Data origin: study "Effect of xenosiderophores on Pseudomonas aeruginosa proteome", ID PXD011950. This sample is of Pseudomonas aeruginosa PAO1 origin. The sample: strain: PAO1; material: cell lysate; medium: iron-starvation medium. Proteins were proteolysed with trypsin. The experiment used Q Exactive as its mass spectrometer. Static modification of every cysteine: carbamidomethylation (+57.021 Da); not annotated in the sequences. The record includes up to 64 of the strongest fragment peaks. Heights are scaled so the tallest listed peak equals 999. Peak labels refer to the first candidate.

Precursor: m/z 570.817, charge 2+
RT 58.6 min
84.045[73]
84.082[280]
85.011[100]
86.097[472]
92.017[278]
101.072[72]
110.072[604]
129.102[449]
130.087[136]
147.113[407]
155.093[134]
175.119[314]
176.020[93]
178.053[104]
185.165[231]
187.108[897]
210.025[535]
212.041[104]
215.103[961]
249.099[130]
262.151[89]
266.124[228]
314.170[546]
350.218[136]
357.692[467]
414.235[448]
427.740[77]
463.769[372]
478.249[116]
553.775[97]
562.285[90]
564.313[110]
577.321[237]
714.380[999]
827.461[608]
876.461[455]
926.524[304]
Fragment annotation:
- 84.045: imm. E-H2O
- 84.082: imm. K-NH3
- 86.097: imm. L/I
- 110.072: imm. H
- 129.102: y1-H2O
- 130.087: y1-NH3
- 147.113: y1
- 187.108: a2
- 215.103: b2
- 314.170: b3
- 350.218: internal-VIH
- 357.692: y6++
- 414.235: y7++
- 463.769: y8++
- 478.249: y4
- 564.313: b5
- 577.321: y5
- 714.380: y6
- 827.461: y7
- 926.524: y8
Interpretation: DVVIHVTTEK
Confidence: near certain, 99%
Modifications: none
Theoretical neutral mass: 1139.6186 Da
Intensity explained: 73%
Backbone bonds with an ion: 6 of 9
Protein match: Uncharacterized protein PA1579 (PA1579, Q9I3D8)
Location: 109-118
Organism: Pseudomonas aeruginosa
Order not fixed by the main ion series: D1-V2, T7-E9